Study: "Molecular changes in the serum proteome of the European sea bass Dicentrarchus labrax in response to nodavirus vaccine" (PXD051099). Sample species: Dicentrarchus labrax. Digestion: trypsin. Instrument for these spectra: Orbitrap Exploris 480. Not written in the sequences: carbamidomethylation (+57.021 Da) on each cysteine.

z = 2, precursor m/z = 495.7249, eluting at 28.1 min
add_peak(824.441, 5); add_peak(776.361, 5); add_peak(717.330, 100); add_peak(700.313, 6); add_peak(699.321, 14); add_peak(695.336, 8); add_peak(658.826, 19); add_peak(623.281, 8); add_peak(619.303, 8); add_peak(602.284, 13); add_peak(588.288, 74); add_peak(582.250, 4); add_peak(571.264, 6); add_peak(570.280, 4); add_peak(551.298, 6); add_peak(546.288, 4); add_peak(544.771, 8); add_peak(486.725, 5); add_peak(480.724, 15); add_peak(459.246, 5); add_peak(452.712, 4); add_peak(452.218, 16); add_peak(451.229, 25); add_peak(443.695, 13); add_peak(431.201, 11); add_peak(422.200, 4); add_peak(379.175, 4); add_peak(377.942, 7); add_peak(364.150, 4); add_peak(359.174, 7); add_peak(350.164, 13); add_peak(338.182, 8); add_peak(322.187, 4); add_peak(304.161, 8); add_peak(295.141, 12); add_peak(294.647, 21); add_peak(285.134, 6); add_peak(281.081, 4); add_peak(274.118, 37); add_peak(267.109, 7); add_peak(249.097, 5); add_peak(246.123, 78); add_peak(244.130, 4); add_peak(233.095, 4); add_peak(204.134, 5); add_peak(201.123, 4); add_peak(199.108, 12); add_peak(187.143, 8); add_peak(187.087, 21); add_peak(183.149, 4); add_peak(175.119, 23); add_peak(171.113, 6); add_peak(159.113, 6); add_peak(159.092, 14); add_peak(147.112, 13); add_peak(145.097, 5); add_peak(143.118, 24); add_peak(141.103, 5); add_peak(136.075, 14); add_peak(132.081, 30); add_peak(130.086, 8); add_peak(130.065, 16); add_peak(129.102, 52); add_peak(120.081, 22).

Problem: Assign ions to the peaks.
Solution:
* 304.161 = y2 +RE
* 451.229 = y3 +F
* 588.288 = y4 +H
* 294.647 = y4++
* 717.330 = y5 +E
* 274.118 = b2 +SW
* 422.200 = b6++
* 570.280 = y4-H2O
* 571.264 = y4-NH3
* 699.321 = y5-H2O
* 350.164 = y5-H2O++
* 443.695 = y6-NH3++
* 246.123 = a2
* 249.097 = EH-H2O internal
* 267.109 = EH internal
* 285.134 = HF internal
* 120.081 = Imm-F
* 159.092 = Imm-W

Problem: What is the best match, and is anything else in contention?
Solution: SWEHFRE
How sure: 99%

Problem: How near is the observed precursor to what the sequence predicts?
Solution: Referenced to the computed m/z of 495.7250, the error is -0.3 ppm.